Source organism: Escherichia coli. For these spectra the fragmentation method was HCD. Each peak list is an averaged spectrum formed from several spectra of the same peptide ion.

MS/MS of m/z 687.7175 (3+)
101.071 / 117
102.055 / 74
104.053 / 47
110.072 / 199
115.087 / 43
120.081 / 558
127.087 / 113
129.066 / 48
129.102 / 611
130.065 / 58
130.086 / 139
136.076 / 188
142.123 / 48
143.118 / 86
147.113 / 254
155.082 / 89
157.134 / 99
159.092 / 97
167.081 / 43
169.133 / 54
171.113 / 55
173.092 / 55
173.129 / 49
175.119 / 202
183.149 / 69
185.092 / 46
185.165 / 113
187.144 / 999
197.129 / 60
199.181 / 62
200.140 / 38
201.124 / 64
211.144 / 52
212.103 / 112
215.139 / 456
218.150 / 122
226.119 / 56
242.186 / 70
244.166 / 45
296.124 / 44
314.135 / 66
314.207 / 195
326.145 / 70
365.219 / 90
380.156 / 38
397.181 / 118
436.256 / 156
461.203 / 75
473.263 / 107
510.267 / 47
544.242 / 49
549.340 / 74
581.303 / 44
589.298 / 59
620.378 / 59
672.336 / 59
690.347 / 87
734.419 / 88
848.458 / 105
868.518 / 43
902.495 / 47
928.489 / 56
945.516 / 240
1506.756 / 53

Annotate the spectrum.
a2 at 187.14; y1-H2O at 129.10; immonium F at 120.08; b2 at 215.14; y1 at 147.11; y9 at 945.52; b3 at 314.21; y4 at 436.26; y1-NH3 at 130.09; y2 at 218.15; internal PNNA at 397.18; internal PN at 212.10; y9++ at 473.26; y8 at 848.46; y3 at 365.22; y7 at 734.42; internal PSEF at 461.20; immonium E at 102.06; y5 at 549.34; internal PNN at 326.15; internal IK at 242.19; internal PSE at 314.14; y2-NH3 at 201.12; b2-H2O at 197.13; y6 at 620.38; y9-NH3 at 928.49; y14 at 1506.76; internal PNNAI at 510.27; internal PS at 185.09; internal PNNAIA at 581.30; internal PSE-H2O at 296.12; internal PS-H2O at 167.08; b8 at 868.52; y2-H2O at 200.14

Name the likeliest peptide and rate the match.
TIVIKPSEFTPNNAIAFAK (99%)

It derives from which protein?
Lactaldehyde dehydrogenase (aldA, P25553), residues 172 to 190.